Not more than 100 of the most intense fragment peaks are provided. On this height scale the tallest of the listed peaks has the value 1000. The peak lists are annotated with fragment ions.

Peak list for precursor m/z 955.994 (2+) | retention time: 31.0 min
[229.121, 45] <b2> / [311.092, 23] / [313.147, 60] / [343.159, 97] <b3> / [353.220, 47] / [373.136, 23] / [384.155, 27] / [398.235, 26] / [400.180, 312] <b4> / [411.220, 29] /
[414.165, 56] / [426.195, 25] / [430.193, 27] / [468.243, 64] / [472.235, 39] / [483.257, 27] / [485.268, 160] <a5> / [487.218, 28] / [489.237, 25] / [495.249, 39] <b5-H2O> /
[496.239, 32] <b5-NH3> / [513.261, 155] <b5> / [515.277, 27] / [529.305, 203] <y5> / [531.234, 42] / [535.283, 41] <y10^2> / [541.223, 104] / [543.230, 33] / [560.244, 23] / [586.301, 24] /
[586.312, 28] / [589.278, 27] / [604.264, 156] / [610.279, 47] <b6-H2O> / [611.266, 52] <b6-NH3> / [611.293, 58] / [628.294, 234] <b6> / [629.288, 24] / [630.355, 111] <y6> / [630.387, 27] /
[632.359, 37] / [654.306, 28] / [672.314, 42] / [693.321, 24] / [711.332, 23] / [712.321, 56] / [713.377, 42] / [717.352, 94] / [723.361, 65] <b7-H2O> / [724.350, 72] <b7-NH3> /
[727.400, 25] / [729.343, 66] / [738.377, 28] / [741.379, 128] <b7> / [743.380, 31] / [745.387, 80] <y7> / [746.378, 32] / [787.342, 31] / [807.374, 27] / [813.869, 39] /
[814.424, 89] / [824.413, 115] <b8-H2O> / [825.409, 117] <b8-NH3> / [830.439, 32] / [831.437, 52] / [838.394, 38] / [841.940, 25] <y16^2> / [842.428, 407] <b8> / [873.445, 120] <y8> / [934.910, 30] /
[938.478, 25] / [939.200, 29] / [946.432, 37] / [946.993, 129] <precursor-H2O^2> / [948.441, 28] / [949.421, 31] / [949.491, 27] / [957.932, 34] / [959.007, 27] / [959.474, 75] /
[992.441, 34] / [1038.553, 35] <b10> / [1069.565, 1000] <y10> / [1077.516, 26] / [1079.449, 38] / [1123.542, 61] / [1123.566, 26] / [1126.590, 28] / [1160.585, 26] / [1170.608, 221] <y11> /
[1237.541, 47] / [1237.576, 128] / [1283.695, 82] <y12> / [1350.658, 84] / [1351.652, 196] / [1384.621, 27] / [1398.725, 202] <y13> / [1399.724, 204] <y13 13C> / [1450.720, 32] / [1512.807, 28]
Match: DLNGIDLTPVQDTPVASR
Confidence: very strong, 99%
Could also be: none
Modifications: none | Calculated mass: 1909.9745 Da | Backbone bonds with an ion: 11 of 17 | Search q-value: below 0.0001 | Protein match: Axin interactor, dorsalization-associated protein (Aida, Q8C4Q6) | Location: 194-211 | Measured neutral mass: 1909.973 Da | Order taken from the database: D1-L2, P9-V10, P14-R18
Apparently also in the isolation window: AEDGSVIDYELIDQDAR [z=2] - 373.136 -> b4 | 717.352 -> y6 | 787.342 -> b8 | 830.439 -> y7 | 959.474 -> y8 | 1079.449 -> b10 | 1237.576 -> y10 | 1350.658 -> y11

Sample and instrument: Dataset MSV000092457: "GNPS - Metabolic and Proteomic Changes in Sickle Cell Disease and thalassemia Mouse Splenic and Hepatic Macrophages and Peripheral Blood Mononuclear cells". Source organism: Mus musculus. Proteolytic enzyme: trypsin. The mass spectrometer was timsTOF Pro 2.